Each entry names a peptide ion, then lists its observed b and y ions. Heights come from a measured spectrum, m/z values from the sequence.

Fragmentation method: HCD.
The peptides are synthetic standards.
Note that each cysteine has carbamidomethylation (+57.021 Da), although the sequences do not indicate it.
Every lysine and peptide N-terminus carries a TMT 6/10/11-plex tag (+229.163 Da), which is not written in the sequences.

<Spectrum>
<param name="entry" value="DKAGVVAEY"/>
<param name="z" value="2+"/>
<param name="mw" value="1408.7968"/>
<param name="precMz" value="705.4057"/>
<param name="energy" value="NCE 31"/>
<mz_array>182.08 311.12 345.20 382.16 415.76 465.29 481.23 514.83 550.35 614.87 702.46 773.49 830.51 929.58 1028.65 1065.61 1099.69 1228.73</mz_array>
<intensity_array>6 2 11 2 14 59 2 82 74 100 2 6 7 17 12 8 6 2</intensity_array>
<annotation>"y1" "y2" "b1" "y3" "b4²⁺" "b5²⁺" "y4" "b6²⁺" "b7²⁺" "b8²⁺" "b2" "b3" "b4" "b5" "b6" "y8" "b7" "b8"</annotation>
</Spectrum>

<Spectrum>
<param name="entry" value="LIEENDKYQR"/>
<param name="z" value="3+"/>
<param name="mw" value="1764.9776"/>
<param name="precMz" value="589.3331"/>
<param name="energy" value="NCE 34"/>
<mz_array>175.12 343.25 412.25 456.34 466.24 469.77 526.79 585.38 591.31 650.88 655.83 712.37 714.42 732.41 796.44 823.50 828.47 943.49</mz_array>
<intensity_array>52 32 100 21 7 6 35 38 30 44 8 24 18 25 41 4 4 27</intensity_array>
<annotation>"y1" "b1" "y4²⁺" "b2" "y3" "y5²⁺" "y6²⁺" "b3" "y7²⁺" "b7²⁺" "y8²⁺" "y9²⁺" "b4" "b8²⁺" "b9²⁺" "y4" "b5" "b6"</annotation>
</Spectrum>

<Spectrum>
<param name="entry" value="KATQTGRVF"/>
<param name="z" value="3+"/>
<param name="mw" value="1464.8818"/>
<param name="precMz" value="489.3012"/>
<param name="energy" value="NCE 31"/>
<mz_array>166.09 265.15 294.22 329.74 380.26 444.29 478.28 494.81 523.32 579.32 707.38 808.43 879.47</mz_array>
<intensity_array>77 32 45 36 59 82 32 86 73 41 55 77 100</intensity_array>
<annotation>"y1" "y2" "b1²⁺" "b2²⁺" "b3²⁺" "b4²⁺" "y4" "b5²⁺" "b6²⁺" "y5" "y6" "y7" "y8"</annotation>
</Spectrum>

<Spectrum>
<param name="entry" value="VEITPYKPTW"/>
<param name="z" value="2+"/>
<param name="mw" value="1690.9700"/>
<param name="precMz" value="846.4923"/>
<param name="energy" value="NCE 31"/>
<mz_array>329.24 403.20 458.28 571.37 645.40 672.41 744.45 760.46 923.52 932.53 1020.57 1121.62 1234.70 1289.79 1363.75</mz_array>
<intensity_array>24 7 42 35 100 50 35 15 5 10 75 35 17 10 27</intensity_array>
<annotation>"b1" "y3" "b2" "b3" "b7²⁺" "b4" "b9²⁺" "y4" "y5" "b6" "y6" "y7" "y8" "b7" "y9"</annotation>
</Spectrum>

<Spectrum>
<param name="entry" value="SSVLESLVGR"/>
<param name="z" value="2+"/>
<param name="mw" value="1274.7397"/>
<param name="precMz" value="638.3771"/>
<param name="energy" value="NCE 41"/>
<mz_array>175.12 232.14 317.20 331.21 387.23 404.23 444.29 503.30 531.32 616.39 660.37 745.43 773.45 832.46 872.52 945.55 959.55 1044.61</mz_array>
<intensity_array>75 22 29 17 3 43 10 81 69 67 17 81 26 100 13 19 27 6</intensity_array>
<annotation>"y1" "y2" "b1" "y3" "y7²⁺" "b2" "y4" "b3" "y5" "b4" "y6" "b5" "y7" "b6" "y8" "b7" "y9" "b8"</annotation>
</Spectrum>